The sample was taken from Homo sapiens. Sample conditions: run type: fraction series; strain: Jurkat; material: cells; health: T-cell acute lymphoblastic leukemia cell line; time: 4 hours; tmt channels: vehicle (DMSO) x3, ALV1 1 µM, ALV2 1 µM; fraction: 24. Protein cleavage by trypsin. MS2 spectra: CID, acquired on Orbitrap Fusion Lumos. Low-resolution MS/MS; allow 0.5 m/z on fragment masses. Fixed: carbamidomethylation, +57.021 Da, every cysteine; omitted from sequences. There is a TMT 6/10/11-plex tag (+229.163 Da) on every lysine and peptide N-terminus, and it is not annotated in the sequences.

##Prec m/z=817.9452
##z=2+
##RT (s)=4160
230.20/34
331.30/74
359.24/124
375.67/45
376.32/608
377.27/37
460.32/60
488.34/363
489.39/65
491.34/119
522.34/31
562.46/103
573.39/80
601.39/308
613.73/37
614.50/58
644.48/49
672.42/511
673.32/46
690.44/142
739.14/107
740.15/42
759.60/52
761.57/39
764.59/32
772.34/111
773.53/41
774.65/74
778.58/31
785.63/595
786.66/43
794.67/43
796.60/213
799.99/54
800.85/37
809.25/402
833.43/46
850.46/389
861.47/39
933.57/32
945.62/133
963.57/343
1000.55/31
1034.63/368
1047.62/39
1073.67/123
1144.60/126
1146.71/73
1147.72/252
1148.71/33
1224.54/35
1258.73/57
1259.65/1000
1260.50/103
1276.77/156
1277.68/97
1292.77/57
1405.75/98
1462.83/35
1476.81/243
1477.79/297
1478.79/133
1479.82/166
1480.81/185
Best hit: EELALCQADK
Estimated probability: 99%
Competing matches: -
PTMs: only the fixed ones
Chemical formula: C64[13C]8H121N15[15N]2O23S
Monoisotopic mass: 1633.8751 Da
Precursor mass error: +0.5 ppm
Explained intensity: 73%
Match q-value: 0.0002
Protein: Centlein (CNTLN, Q9NXG0)
Residues: 114-123
Residues the ladder does not order: none
Fragment annotation: 376.32 y(1) +K, 491.34 y(2) +D, 562.46 y(3) +A, 690.44 y(4) +Q, 850.46 y(5) +C, 963.57 y(6) +L, 1034.63 y(7) +A, 1147.72 y(8) +L, 1276.77 y(9) +E, 359.24 b(1) +E, 488.34 b(2) +E, 601.39 b(3) +L, 672.42 b(4) +A, 785.63 b(5) +L, 945.62 b(6) +C, 1073.67 b(7) +Q, 1144.60 b(8) +A, 1259.65 b(9) +D, 833.43 y(5)-17, 1258.73 y(9)-18, 331.30 a(1), 460.32 a(2), 573.39 a(3), 644.48 a(4), 809.25 p-18^2, 377.27 y(1) iso1, 489.39 b(2) iso1, 786.66 b(5) iso1, 1148.71 y(8) iso1, 1260.50 b(9) iso1, 1277.68 y(9) iso1